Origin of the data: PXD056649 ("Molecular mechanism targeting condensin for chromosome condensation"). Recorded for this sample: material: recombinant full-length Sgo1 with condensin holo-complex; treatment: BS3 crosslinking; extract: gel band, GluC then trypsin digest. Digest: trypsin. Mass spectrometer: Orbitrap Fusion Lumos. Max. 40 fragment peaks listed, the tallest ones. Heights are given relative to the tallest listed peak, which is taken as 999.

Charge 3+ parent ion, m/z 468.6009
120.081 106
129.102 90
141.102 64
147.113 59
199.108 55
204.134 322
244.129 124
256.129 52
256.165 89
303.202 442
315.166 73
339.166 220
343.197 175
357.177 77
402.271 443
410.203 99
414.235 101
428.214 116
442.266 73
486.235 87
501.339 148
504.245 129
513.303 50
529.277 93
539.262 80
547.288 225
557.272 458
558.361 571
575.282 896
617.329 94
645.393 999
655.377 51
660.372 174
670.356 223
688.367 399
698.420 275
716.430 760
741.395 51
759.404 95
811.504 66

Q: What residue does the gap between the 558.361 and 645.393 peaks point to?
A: The distance between the peaks is 87.032, which fits the residue mass of serine (S), 87.032.

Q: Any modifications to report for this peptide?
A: No, there is none to report.

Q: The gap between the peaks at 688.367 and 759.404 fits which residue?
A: The difference is 71.037, which corresponds to alanine (A), residue mass 71.037.

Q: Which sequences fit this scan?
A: APTGTFIASGVVVGK
Confidence in the match: confident

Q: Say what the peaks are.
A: y(7) 645.393 | b(6) 575.282 | y(8) 716.430 | y(6) 558.361 | b(6)-H2O 557.272 | y(4) 402.271 | y(3) 303.202 | b(7) 688.367 | y(2) 204.134 | y(8)-H2O 698.420 | a(6) 547.288 | b(7)-H2O 670.356 | internal SGVV 343.197 | a(7) 660.372 | y(5) 501.339 | internal PTGTF 504.245 | internal SGV 244.129 | b(5) 428.214 | imm. F 120.081 | b(5)-H2O 410.203 | b(8) 759.404 | internal PTGTFI 617.329 | y(1)-H2O 129.102 | internal GVV 256.165 | internal PTGT 357.177 | internal ASGV 315.166 | y(9)-H2O 811.504 | a(2) 141.102 | y(1) 147.113 | internal PT 199.108 | internal PTG 256.129 | b(8)-H2O 741.395

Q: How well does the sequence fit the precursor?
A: Expected m/z 468.6013; deviation -0.8 ppm.